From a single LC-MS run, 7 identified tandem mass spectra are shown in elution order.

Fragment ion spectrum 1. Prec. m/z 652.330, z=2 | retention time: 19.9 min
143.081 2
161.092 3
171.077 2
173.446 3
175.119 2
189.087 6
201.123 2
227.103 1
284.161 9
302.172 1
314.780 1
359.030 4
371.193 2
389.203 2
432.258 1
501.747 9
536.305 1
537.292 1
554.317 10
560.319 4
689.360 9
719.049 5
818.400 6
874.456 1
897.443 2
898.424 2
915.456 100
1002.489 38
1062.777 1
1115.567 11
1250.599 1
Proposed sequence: STLSPEEQKER, probability 0.99
Organism: Homo sapiens
Explained peaks:
mz,ion
915.456,y7
1002.489,y8
1115.567,y9
284.161,b3-18
689.360,y5
501.747,y8^2
818.400,y6
189.087,b2
560.319,y4
161.092,a2
175.119,y1
389.203,b4
898.424,y7-17
201.123,internal LS
171.077,b2-18
897.443,y7-18
371.193,b4-18
302.172,b3
432.258,y3
227.103,internal PE

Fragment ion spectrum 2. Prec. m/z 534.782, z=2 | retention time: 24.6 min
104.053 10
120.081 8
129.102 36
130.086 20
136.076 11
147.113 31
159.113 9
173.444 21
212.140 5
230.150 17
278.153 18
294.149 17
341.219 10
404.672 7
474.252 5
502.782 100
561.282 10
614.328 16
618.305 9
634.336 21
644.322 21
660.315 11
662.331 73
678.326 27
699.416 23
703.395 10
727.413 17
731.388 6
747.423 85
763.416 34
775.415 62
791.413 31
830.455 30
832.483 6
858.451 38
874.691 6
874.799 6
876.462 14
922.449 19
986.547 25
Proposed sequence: RSMVSTIM[Oxidation]K, probability 0.99
Organism: Homo sapiens
Explained peaks:
mz,ion
502.782,prec-64^2
747.423,a7
662.331,b6
775.415,b7
858.451,b8-64
129.102,y1-18
147.113,y1
644.322,b6-18
634.336,a6
130.086,y1-17
922.449,b8
294.149,y2
230.150,y2-64
104.053,immonium M
561.282,b5
474.252,b4

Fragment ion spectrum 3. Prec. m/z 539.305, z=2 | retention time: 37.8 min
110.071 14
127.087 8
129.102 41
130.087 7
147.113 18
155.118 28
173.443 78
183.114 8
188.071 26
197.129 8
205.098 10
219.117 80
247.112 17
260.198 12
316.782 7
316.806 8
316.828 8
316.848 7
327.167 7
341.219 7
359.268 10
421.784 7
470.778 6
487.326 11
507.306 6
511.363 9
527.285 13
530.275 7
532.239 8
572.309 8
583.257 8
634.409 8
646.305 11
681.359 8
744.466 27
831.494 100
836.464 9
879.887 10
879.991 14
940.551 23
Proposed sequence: M[Oxidation]VSGSIQVLK, probability 0.99
Organism: Homo sapiens
Explained peaks:
mz,ion
831.494,y8
219.117,a2
129.102,y1-18
744.466,y7
147.113,y1
247.112,b2
527.285,b6-64
260.198,y2
487.326,y4
359.268,y3
183.114,b2-64
341.219,internal IQV
130.087,y1-17
327.167,b4-64
507.306,prec-64^2

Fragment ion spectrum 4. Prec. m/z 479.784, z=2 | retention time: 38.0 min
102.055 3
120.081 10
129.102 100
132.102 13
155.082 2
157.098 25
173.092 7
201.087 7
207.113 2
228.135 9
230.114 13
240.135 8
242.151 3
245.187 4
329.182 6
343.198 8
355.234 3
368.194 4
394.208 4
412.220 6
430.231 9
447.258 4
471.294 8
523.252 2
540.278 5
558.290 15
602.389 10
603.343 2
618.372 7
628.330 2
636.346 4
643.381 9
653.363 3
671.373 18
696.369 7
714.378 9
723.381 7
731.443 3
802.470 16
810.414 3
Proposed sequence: GVAEKTQLL, probability 0.99
Explained peaks:
mz,ion
129.102,a2
157.098,b2
802.470,y7
132.102,y1
230.114,internal TQ
602.389,y5
714.378,b7
430.231,internal AEKT
228.135,b3
343.198,internal TQL
471.294,internal KTQL
201.087,internal AE
696.369,b7-18
173.092,internal AE-28
329.182,internal AEK
245.187,y2
242.151,internal QL
102.055,immonium E
355.234,y3-18

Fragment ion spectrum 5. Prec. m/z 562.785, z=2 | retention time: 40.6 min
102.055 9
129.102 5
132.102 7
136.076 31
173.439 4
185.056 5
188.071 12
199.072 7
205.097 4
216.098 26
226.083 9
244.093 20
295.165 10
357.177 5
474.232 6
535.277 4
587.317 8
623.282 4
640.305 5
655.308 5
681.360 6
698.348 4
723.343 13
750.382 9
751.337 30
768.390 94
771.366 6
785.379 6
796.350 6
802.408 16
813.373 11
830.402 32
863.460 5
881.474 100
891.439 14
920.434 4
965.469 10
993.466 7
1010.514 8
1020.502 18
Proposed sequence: NEISRTEYL, probability 0.99
Organism: Homo sapiens
Explained peaks:
mz,ion
881.474,y7
768.390,y6
830.402,b7
136.076,immonium Y
216.098,a2
244.093,b2
802.408,a7
813.373,b7-17
965.469,a8
295.165,y2
750.382,y6-18
226.083,b2-18
102.055,immonium E
1010.514,y8
132.102,y1
993.466,b8
681.360,y5
474.232,internal SRTE
357.177,b3
863.460,y7-18

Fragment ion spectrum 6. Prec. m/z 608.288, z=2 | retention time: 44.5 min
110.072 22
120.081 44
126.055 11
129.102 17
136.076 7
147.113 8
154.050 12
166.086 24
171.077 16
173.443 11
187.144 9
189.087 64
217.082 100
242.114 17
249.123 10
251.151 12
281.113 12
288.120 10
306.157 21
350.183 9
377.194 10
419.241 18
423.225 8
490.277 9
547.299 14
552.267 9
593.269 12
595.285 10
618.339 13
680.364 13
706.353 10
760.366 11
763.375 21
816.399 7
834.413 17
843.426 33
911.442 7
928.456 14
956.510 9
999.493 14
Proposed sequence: SEAPAHLQTDF, probability 0.99
Organism: Homo sapiens
Explained peaks:
mz,ion
217.082,b2
189.087,a2
120.081,immonium F
166.086,y1
110.072,immonium H
306.157,internal PAH
419.241,internal PAHL
834.413,b8
999.493,y9
928.456,y8
547.299,internal PAHLQ
251.151,internal HL
593.269,b6
281.113,y2
760.366,y6
706.353,b7
377.194,internal APAH
288.120,b3
816.399,b8-18
Probable second peptide in the scan: GTTIYKEFEK, charge 2, m/z 608.32; its peaks: y1 147.113, y3 423.225, y4 552.267, y5 680.364, y6 843.426, y7 956.510

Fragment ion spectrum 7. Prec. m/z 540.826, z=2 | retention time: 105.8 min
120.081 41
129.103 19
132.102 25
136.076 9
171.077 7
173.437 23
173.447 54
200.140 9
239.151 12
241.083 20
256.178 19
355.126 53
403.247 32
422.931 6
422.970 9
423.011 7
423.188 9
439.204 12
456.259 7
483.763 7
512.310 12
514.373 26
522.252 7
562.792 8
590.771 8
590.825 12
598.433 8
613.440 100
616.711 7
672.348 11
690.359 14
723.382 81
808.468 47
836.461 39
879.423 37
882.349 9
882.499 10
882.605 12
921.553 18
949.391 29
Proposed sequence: [Gln->pyro-Glu]-QENIVRILL, probability 0.99
Organism: Homo sapiens
Explained peaks:
mz,ion
613.440,y5
723.382,b6
355.126,b3
808.468,a7
836.461,b7
514.373,y4
132.102,y1
241.083,b2

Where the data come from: Material from Homo sapiens was analysed. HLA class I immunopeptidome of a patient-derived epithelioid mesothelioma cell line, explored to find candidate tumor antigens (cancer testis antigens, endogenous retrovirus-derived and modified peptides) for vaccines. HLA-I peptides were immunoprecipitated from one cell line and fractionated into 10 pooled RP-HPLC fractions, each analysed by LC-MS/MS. The workflow contained no protease digestion step. MS instrument: Orbitrap Fusion.